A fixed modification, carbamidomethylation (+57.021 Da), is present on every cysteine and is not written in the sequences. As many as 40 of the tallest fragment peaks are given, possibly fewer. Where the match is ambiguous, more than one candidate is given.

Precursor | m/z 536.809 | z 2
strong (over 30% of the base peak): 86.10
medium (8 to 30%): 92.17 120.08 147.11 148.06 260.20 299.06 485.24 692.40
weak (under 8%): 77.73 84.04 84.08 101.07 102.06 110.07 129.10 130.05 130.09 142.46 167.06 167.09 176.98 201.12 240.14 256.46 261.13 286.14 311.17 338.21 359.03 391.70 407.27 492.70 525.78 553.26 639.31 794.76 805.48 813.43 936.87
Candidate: [Gln->pyro-Glu]-QGVLGDLFLK (secure)
Chemical formula: C51H81N11O14
Calculated monoisotopic mass: 1071.5964 Da
Cleavages seen: 6 of 9
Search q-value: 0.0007
Residues whose order the peaks leave open: Q1-V3, G5-D6
Interpreted peaks:
84.04	a1
84.08	imm(K-NH3)
86.10	imm(L/I)
101.07	imm(Q)
120.08	imm(F)
129.10	y1-H2O
130.09	y1-NH3
147.11	y1
240.14	a3
260.20	y2
286.14	internal LGD
407.27	y3
553.26	b6
692.40	y6
805.48	y7

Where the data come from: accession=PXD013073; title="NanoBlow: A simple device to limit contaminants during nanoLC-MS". The sample was prepared from Mus musculus. Proteins were subjected to digestion with trypsin. MS instrument: Q Exactive | fragmentation: HCD.